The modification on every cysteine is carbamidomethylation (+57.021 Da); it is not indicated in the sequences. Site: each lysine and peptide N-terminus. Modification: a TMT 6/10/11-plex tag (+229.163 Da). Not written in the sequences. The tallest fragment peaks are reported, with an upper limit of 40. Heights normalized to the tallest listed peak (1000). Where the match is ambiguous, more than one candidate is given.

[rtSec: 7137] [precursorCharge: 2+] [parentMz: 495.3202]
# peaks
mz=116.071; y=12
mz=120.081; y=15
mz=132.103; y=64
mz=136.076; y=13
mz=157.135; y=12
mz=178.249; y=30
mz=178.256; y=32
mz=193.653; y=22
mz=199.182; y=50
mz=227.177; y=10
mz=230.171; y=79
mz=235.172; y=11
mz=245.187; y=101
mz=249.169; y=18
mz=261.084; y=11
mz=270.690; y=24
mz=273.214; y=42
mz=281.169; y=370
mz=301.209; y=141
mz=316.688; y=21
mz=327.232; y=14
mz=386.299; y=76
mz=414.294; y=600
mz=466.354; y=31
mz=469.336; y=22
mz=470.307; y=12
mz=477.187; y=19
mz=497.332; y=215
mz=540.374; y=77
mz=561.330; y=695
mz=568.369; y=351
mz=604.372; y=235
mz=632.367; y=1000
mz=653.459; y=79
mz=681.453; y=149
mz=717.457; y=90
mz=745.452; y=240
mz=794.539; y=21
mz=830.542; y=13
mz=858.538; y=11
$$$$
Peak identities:
132.103  y1 +I
245.187  y2 +L
301.209  b1 +A
414.294  b2 +I
561.330  b3 +M[Oxidation]
632.367  b4 +A
745.452  b5 +L
858.538  b6 +L
227.177  y2-18
497.332  b3-64
568.369  b4-64
681.453  b5-64
794.539  b6-64
273.214  a1
386.299  a2
604.372  a4
717.457  a5
830.542  a6
230.171  intact tag
Candidate: AIM[Oxidation]ALLI - 0.99
Chemical formula: C43[13C]4H85N8[15N]O11S | Calculated mass: 988.6194 Da | Mass error: +6.5 ppm | Explained intensity: 82% | Bond coverage: 6 of 6 | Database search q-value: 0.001 | Protein: Ornithine carbamoyltransferase (Dhaf_0794, B8FWX1) | Protein's organism: Desulfitobacterium hafniense

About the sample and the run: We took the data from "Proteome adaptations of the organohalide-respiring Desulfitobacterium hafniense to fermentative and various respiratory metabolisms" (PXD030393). Sample: Desulfitobacterium hafniense DCB-2. Experimental condition: strain: DCB-2; material: cells; extract: OFF-Gel peptide fraction; fraction: 07. Digest: trypsin. Recorded with HCD fragmentation (instrument: Orbitrap Fusion Lumos).